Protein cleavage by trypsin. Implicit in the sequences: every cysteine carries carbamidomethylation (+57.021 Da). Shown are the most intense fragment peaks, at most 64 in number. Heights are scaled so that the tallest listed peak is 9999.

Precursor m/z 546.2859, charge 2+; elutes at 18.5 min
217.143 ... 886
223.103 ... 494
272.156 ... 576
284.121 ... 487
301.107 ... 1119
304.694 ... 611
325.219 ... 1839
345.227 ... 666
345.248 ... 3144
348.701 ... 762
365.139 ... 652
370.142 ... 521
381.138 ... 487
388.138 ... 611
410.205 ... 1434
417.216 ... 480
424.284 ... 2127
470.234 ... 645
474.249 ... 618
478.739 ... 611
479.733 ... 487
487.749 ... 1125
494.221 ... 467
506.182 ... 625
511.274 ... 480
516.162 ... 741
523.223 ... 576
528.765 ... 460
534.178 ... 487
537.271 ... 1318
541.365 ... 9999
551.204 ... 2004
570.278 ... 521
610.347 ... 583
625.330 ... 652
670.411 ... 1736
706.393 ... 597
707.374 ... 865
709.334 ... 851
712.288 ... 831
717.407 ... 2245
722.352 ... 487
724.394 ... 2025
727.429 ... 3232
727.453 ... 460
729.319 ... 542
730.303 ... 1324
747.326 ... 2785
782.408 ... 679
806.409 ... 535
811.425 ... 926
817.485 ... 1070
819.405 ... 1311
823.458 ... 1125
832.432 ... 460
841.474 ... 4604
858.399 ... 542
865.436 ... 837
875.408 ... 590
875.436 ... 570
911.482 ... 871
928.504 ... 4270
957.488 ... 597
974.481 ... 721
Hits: {"YSNGEPVKVV": "99%"}
Elemental formula: C49H78N12O16 | Calculated mass: 1090.5659 Da | Precursor error: -7.9 ppm | Explained intensity: 58% | Bond coverage: 8 of 9 | Measured neutral mass: 1090.557 Da | Peptide ends: one end was not made by the enzyme | Order taken from the database: P6-V7
Fragment ions: {"223.103": "a2", "284.121": "internal GEP", "325.219": "internal PVK", "345.248": "y3", "365.139": "b3", "478.739": "b9-H2O 2+", "487.749": "b9 2+", "534.178": "b5-NH3", "537.271": "precursor-H2O 2+", "541.365": "y5", "551.204": "b5", "670.411": "y6", "727.429": "y7", "729.319": "b7-H2O", "730.303": "b7-NH3", "747.326": "b7", "823.458": "y8-H2O", "841.474": "y8", "858.399": "b8-NH3", "875.436": "b8", "911.482": "y9-NH3", "928.504": "y9", "974.481": "b9"}